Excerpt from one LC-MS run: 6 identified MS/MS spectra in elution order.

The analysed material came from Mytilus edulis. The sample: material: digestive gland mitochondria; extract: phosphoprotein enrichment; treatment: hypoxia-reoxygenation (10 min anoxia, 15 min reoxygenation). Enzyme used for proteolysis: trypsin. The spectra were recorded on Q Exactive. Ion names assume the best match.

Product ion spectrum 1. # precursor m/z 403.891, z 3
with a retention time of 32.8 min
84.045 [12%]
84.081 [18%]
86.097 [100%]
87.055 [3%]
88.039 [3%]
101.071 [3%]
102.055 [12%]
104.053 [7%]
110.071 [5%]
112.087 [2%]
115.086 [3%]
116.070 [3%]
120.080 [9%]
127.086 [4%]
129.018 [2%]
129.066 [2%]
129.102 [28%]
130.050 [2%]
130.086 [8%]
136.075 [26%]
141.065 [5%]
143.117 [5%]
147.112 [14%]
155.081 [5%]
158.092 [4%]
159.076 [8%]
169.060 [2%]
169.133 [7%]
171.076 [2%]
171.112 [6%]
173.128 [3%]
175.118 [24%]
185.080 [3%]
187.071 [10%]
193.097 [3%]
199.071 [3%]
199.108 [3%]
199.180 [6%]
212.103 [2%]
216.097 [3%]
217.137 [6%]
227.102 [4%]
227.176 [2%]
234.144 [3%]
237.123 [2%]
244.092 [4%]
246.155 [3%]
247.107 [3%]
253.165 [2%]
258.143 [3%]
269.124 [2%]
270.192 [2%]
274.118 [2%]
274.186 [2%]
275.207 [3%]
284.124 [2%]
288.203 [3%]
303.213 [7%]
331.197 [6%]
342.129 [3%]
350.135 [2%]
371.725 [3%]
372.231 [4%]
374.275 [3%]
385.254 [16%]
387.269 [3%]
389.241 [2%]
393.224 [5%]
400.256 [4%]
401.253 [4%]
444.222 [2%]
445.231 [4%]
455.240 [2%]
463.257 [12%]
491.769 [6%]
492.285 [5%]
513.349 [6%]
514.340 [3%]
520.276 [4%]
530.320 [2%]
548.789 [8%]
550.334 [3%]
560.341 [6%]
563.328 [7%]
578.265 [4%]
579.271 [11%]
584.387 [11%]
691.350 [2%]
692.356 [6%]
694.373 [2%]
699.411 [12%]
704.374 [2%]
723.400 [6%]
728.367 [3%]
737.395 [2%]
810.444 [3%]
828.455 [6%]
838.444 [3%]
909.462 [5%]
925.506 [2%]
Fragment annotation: 175.118 (y1), 288.203 (y2), 385.254 (y3), 513.349 (y4), 584.387 (y5), 699.411 (y6), 828.455 (y7), 925.506 (y8), 463.257 (y8^2+), 491.769 (y9^2+), 520.276 (y10^2+), 548.789 (y11^2+), 171.112 (b2), 158.092 (y1-17), 270.192 (y2-18), 810.444 (y7-18), 143.117 (a2), 212.103 (int. GGP), 269.124 (int. GGGP), 284.124 (int. GPE), 342.129 (int. PED), 84.045 (imm E-18), 84.081 (imm K-17), 86.097 (imm L/I), 88.039 (imm D), 102.055 (imm E), 112.087 (imm R-17)
Leading candidate: LGGGPEDAKPIR
Estimated confidence: very strong, 99%
Other contenders: none in contention
Protein match: non-specific serine/threonine protein kinase (MEDL_7452, A0A8S3QA46) | Organism: Mytilus edulis

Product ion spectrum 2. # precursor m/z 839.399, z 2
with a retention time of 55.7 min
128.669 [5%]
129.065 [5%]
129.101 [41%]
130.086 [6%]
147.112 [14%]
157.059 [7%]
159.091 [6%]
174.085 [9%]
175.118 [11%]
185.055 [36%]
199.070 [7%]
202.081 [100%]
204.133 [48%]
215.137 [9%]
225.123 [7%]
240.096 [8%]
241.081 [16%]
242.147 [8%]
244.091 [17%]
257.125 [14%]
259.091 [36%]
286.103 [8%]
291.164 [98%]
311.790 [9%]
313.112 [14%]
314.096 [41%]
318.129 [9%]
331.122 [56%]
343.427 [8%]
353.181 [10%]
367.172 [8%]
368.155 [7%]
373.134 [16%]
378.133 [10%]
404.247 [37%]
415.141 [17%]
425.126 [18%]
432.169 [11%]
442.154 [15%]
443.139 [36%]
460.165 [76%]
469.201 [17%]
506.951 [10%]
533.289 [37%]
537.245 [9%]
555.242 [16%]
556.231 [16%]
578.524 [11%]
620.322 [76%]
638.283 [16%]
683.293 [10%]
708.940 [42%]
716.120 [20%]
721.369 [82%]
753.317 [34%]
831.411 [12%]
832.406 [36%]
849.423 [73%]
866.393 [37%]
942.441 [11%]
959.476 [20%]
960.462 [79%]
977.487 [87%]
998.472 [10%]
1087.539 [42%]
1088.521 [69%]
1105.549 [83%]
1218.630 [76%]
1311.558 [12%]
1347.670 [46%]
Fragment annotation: 147.112 (y1), 204.133 (y2), 291.164 (y3), 404.247 (y4), 533.289 (y5), 620.322 (y6), 721.369 (y7), 849.423 (y8), 977.487 (y9), 1105.549 (y10), 1218.630 (y11), 1347.670 (y12), 202.081 (b2), 331.122 (b3), 460.165 (b4), 129.101 (y1-18), 130.086 (y1-17), 831.411 (y8-18), 832.406 (y8-17), 959.476 (y9-18), 960.462 (y9-17), 1087.539 (y10-18), 1088.521 (y10-17), 185.055 (b2-17), 313.112 (b3-18), 314.096 (b3-17), 442.154 (b4-18), 443.139 (b4-17), 555.242 (b5-18), 683.293 (b6-18), 174.085 (a2), 432.169 (a4), 241.081 (int. EE-18), 242.147 (int. LQ), 244.091 (int. NE), 257.125 (int. QQ), 259.091 (int. EE), 318.129 (int. TSE), 373.134 (int. NEE)
Leading candidate: SNEELQQQTSELSGK
Estimated confidence: very strong, 99%
Other contenders: none in contention

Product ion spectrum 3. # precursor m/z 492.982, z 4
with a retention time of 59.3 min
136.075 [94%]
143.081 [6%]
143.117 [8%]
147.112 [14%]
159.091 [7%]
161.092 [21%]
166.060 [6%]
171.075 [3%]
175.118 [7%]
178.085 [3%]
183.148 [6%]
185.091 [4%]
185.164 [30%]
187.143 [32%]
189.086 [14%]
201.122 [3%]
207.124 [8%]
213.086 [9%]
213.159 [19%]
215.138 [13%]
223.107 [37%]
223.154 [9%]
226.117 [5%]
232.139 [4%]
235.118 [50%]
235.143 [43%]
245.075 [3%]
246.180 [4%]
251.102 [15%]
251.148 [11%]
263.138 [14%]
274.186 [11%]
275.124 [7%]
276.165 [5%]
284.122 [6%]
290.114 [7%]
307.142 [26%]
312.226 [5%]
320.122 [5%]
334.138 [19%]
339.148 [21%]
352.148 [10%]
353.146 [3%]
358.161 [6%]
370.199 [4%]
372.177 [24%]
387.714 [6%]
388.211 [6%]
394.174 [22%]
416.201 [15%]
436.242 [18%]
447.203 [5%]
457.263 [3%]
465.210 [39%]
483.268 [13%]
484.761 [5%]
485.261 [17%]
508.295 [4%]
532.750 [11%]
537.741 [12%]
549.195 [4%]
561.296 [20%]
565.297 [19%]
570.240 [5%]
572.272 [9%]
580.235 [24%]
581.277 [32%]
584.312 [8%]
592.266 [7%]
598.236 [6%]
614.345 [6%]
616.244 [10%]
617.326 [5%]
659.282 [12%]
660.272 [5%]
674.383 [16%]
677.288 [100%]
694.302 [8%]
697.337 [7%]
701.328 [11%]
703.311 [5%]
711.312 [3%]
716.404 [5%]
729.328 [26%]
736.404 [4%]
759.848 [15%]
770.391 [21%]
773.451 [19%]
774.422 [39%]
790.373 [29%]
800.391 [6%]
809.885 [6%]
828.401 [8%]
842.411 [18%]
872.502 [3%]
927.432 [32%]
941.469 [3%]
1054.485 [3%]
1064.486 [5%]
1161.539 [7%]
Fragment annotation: 147.112 (y1), 307.142 (y2), 394.174 (y3), 465.210 (y4), 580.235 (y5), 677.288 (y6), 339.148 (y6^2+), 790.373 (y7), 927.432 (y8), 1064.486 (y9), 532.750 (y9^2+), 1161.539 (y10), 581.277 (y10^2+), 703.311 (y12^2+), 759.848 (y13^2+), 189.086 (b2), 352.148 (b3), 290.114 (y2-17), 447.203 (y4-18), 659.282 (y6-18), 572.272 (y10-18^2+), 694.302 (y12-18^2+), 171.075 (b2-18), 334.138 (b3-18), 161.092 (a2), 185.091 (int. DP-28), 185.164 (int. VI-28), 207.124 (int. PH-28), 213.086 (int. DP), 213.159 (int. VI), 223.107 (int. SY-28), 223.154 (int. HI-28), 235.118 (int. PH), 235.143 (int. YV-28), 245.075 (int. ED), 251.102 (int. SY), 251.148 (int. HI), 263.138 (int. YV), 275.124 (int. HH), 284.122 (int. PDA), 358.161 (int. IED), 372.177 (int. PHH), 485.261 (int. PHHI), 697.337 (int. PHHIPD), 136.075 (imm Y)
Leading candidate: TSYVIEDPHHIPDASC[+57.0215]K
Estimated confidence: very strong, 99%
Other contenders: none in contention
Protein match: Immunoglobulin subtype domain-containing protein (MEDL_15729, A0A8S3QXD6) | Organism: Mytilus edulis

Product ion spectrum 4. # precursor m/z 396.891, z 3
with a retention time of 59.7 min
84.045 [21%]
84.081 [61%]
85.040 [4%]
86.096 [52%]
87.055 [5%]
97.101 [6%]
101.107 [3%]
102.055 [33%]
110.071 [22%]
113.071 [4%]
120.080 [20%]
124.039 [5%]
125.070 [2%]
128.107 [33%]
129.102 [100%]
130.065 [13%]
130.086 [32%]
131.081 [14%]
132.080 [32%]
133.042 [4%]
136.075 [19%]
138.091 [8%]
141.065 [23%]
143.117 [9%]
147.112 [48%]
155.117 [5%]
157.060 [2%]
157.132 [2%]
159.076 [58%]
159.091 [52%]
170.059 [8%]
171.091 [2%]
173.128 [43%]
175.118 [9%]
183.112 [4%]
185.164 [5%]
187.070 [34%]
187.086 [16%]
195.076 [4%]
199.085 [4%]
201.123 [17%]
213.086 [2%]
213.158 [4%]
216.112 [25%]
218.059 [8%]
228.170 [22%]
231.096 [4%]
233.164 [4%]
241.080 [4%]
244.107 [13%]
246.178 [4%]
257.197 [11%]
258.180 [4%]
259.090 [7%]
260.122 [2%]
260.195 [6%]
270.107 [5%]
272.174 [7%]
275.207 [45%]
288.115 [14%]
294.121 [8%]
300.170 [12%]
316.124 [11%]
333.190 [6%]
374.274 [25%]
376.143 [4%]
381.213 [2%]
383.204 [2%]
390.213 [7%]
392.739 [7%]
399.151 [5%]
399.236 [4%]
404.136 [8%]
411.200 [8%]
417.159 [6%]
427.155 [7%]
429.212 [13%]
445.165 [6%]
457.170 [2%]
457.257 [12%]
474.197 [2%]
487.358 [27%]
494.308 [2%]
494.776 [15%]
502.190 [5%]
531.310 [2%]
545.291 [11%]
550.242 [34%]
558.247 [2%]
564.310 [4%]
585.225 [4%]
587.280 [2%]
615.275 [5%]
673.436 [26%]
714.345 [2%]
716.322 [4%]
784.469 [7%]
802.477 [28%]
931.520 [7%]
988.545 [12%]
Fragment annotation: 147.112 (y1), 275.207 (y2), 374.274 (y3), 487.358 (y4), 673.436 (y5), 802.477 (y6), 931.520 (y7), 988.545 (y8), 494.776 (y8^2+), 201.123 (b2), 129.102 (y1-18), 130.086 (y1-17), 257.197 (y2-18), 258.180 (y2-17), 784.469 (y6-18), 392.739 (y6-18^2+), 457.257 (y7-18^2+), 183.112 (b2-18), 173.128 (a2), 270.107 (int. TGE-18), 288.115 (int. TGE), 399.236 (int. WLV), 411.200 (int. EWL-18), 417.159 (int. TGEE), 429.212 (int. EWL), 502.190 (int. GEEW), 84.045 (imm E-18), 84.081 (imm K-17), 86.096 (imm L/I), 101.107 (imm K), 102.055 (imm E), 159.091 (imm W)
Leading candidate: VTGEEWLVKK
Estimated confidence: very strong, 99%
Other contenders: none in contention

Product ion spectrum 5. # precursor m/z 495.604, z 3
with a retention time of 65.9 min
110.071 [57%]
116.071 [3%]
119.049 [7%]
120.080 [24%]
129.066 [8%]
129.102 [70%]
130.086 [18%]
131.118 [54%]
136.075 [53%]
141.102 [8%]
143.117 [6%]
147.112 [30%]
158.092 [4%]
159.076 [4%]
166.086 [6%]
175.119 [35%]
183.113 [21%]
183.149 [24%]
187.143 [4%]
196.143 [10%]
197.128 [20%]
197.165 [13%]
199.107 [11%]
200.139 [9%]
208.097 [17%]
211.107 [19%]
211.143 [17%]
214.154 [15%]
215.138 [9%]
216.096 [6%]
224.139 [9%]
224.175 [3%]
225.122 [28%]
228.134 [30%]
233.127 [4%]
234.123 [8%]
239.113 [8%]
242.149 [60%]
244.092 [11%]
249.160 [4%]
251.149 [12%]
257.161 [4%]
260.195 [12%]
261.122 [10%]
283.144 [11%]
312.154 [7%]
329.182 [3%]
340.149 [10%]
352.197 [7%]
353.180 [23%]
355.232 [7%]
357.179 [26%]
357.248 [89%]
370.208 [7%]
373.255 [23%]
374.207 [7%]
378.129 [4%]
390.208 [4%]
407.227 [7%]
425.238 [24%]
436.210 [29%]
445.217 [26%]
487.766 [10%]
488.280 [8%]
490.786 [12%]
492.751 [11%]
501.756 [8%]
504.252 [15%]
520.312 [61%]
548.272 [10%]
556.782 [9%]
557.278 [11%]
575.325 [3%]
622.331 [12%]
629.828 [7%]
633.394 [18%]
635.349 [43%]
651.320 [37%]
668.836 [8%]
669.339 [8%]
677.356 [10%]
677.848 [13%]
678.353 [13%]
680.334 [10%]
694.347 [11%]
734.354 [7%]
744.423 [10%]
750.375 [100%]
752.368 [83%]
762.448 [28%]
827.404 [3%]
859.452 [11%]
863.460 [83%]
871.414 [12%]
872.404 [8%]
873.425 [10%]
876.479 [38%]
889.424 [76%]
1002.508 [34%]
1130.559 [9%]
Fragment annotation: 175.119 (y1), 390.208 (y3), 504.252 (y4), 651.320 (y5), 752.368 (y6), 889.424 (y7), 445.217 (y7^2+), 1002.508 (y8), 501.756 (y8^2+), 1130.559 (y9), 622.331 (y10^2+), 242.149 (b2), 355.232 (b3), 158.092 (y1-17), 734.354 (y6-18), 871.414 (y7-18), 872.404 (y7-17), 436.210 (y7-18^2+), 492.751 (y8-18^2+), 556.782 (y9-18^2+), 557.278 (y9-17^2+), 677.356 (y11-18^2+), 677.848 (y11-17^2+), 224.139 (b2-18), 225.122 (b2-17), 214.154 (a2), 352.197 (int. IHT), 370.208 (int. QLQ), 110.071 (imm H), 120.080 (imm F), 678.353 (y11-17^2+ iso1)
Leading candidate: LQLQIHTFNQSR
Estimated confidence: very strong, 99%
Other contenders: none in contention
Protein match: UTP--glucose-1-phosphate uridylyltransferase (MEDL_63916, A0A8S3VF90) | Organism: Mytilus edulis

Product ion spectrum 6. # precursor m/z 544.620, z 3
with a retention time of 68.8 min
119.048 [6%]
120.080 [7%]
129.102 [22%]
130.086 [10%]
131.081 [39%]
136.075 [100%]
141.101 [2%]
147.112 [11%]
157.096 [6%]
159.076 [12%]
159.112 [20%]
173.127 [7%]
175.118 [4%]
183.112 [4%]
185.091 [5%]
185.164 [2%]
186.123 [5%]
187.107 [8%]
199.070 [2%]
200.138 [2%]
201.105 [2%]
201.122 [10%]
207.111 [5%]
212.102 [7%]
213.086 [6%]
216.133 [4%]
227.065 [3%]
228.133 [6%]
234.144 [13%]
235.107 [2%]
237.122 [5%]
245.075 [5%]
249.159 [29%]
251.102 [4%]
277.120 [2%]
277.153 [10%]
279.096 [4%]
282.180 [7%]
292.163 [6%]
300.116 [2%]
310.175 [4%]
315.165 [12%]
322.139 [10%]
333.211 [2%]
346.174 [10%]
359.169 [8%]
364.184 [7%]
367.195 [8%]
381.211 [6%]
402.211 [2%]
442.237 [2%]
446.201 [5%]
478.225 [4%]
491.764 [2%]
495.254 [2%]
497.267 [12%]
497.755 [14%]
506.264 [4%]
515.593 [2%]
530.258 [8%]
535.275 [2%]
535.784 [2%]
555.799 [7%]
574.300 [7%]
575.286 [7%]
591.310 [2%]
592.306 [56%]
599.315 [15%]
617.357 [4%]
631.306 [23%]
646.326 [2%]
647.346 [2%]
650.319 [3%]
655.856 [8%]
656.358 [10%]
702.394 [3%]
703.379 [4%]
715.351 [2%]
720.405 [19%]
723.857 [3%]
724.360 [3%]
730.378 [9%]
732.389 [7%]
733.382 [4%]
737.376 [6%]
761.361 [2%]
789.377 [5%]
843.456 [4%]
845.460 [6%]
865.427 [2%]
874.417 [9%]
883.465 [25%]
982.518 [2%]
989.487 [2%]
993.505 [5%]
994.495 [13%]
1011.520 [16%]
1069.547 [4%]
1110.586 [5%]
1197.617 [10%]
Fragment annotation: 147.112 (y1), 234.144 (y2), 381.211 (y3), 495.254 (y4), 592.306 (y5), 720.405 (y6), 883.465 (y7), 442.237 (y7^2+), 1011.520 (y8), 506.264 (y8^2+), 1110.586 (y9), 555.799 (y9^2+), 1197.617 (y10), 599.315 (y10^2+), 655.856 (y11^2+), 159.076 (b2), 322.139 (b3), 129.102 (y1-18), 130.086 (y1-17), 216.133 (y2-18), 364.184 (y3-17), 478.225 (y4-17), 574.300 (y5-18), 575.286 (y5-17), 702.394 (y6-18), 703.379 (y6-17), 993.505 (y8-18), 994.495 (y8-17), 497.755 (y8-17^2+), 647.346 (y11-17^2+), 131.081 (a2), 159.112 (int. SV-28), 173.127 (int. LS-28), 183.112 (int. LS-18), 187.107 (int. SV), 200.138 (int. VQ-28), 201.122 (int. LS), 207.111 (int. AY-28), 212.102 (int. PN), 228.133 (int. VQ), 235.107 (int. AY), 249.159 (int. YL-28), 277.153 (int. YL), 292.163 (int. YK), 315.165 (int. SVQ), 359.169 (int. PNF), 446.201 (int. PNFS), 120.080 (imm F), 136.075 (imm Y), 656.358 (y11^2+ iso1)
Leading candidate: SAYLSVQYKPNFSK
Estimated confidence: very strong, 99%
Other contenders: none in contention
Protein match: NCAM (MEDL_9544, A0A8S3QLI7) | Organism: Mytilus edulis